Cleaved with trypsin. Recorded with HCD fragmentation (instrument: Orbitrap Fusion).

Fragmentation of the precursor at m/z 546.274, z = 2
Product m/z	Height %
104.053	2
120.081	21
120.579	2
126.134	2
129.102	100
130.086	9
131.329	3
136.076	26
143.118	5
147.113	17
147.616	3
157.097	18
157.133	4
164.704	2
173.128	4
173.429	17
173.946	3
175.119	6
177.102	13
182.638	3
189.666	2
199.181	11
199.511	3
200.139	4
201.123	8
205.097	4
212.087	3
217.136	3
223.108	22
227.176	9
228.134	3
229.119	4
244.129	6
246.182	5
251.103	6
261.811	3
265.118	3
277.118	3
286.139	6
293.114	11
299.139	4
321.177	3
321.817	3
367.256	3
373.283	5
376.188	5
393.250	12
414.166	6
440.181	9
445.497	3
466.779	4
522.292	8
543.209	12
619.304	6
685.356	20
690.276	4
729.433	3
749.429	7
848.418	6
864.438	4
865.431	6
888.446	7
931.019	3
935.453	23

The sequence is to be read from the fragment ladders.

Precursor neutral mass is 1090.533 Da (m/z 546.274, charge state 2+).

Stepping through the y ions from the C-terminus, beginning from water plus a proton (19.018):
y1 147.113: +128.095 = K
y2 246.182: +99.069 = V
y3 393.250: +147.068 = F
y4 522.292: +129.042 = E
y5 685.356: +163.064 = Y
y6 848.418: +163.062 = Y
y7 935.453: +87.035 = S
Interval from the last y ion to the full peptide (MH+): 156.09 = perhaps R, or G + V (order unknown)

b ions in order from the N-terminus, measured from a proton (1.007):
b 157.097: +156.090 = perhaps R, or G + V (order unknown)
b 244.129: +87.032 = S

These steps get as far as [156.090 Da]SYYEFVK, leaving the gaps open.

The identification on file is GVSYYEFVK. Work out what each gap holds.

The gap of 156.090 is GV, calculated 156.090.
Calculated mass 1090.534 Da; observed 1090.533 Da.

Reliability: very strong, 99%
Interpreted peaks: [(120.081, "F immonium"), (129.102, "a2"), (130.086, "y1-NH3"), (136.076, "Y immonium"), (147.113, "y1"), (157.097, "b2"), (223.108, "int(SY-CO)"), (244.129, "b3"), (246.182, "y2"), (251.103, "int(SY)"), (265.118, "int(YE-CO)"), (277.118, "int(EF)"), (293.114, "int(YE)"), (376.188, "int(EFV)"), (393.250, "y3"), (414.166, "int(SYY)"), (440.181, "int(YEF)"), (522.292, "y4"), (543.209, "int(SYYE)"), (685.356, "y5"), (848.418, "y6"), (935.453, "y7")]